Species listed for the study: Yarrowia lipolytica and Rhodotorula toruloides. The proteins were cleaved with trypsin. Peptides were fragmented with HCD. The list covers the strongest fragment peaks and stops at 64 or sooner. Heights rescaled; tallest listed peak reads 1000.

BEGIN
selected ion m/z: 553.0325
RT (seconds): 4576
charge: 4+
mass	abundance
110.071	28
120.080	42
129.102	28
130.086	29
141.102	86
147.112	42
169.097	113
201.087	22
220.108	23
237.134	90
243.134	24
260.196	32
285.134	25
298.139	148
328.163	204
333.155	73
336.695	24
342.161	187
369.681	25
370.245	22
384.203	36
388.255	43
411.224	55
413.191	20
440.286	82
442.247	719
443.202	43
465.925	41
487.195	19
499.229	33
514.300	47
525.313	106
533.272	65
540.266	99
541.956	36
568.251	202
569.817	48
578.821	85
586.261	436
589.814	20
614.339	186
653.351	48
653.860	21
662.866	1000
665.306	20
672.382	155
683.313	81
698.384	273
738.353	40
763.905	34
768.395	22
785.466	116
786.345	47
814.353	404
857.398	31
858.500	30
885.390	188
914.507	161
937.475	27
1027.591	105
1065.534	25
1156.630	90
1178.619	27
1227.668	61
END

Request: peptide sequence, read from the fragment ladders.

Precursor m/z 553.0325 at 4+ works out to 2208.101 Da neutral mass.

y-ion series, C-terminus onward, starting at 19.018 (water plus a proton):
y1 147.112: +128.094 = K
y2 260.196: +113.084 = L/I
y3 388.255: +128.059 = Q
y4 525.313: +137.058 = H
y5 672.382: +147.069 = F
y6 785.466: +113.084 = L/I
y7 914.507: +129.041 = E
y8 1027.591: +113.084 = L/I
y9 1156.630: +129.039 = E
y10 1227.668: +71.038 = A
From the last y ion to the intact peptide (MH+): 981.44 = a gap, not read here

b-ion series, N-terminus onward, starting at 1.007 (a proton):
b2 237.134: +236.127 = tentatively H + V, order unknown
b3 384.203: +147.069 = F
b4 499.229: +115.026 = D
b5 586.261: +87.032 = S
b6 683.313: +97.052 = P
b7 814.353: +131.040 = M
b8 885.390: +71.037 = A

The complement of y 1227.668 lies 97.06 from b 885.390: P

These steps get as far as [gap 236.127]FDSPMAPAELELFHQLK, leaving the gaps open. Mass does not tell L from I, so L stands for either.

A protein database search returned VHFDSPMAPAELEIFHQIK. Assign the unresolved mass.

VH weighs 236.127, for the gap of 236.127.
The peptide's calculated mass is 2208.104 Da.

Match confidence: 99%
Peak annotations:
mz,ion
662.866,y11++
442.247,y11+++
586.261,b5
814.353,b7
698.384,y12++
568.251,b5-H2O
885.390,b8
342.161,b6++
614.339,y10++
914.507,y7
672.382,y5
298.139,int. PAE
785.466,y6
169.097,int. AP
525.313,y4
1027.591,y8
540.266,int. PAELE
1156.630,y9
237.134,b2
141.102,int. AP-CO
578.821,y9++
683.313,b6
333.155,b6-H2O++
1227.668,y10
411.224,int. PAEL
653.351,int. PAELEI
569.817,y9-H2O++
514.300,y8++
388.255,y3
443.202,b8++
120.080,imm(F)
147.112,y1
465.925,y12+++
384.203,b3
541.956,y14+++
763.905,y13++
499.229,b4
260.196,y2
857.398,a8
130.086,y1-NH3
110.071,imm(H)
129.102,y1-H2O
285.134,int. HF
243.134,int. EL
336.695,y5++
201.087,int. AE
370.245,y3-H2O
653.860,y11-H2O++
413.191,int. FHQ
665.306,b6-H2O
487.195,int. HFDS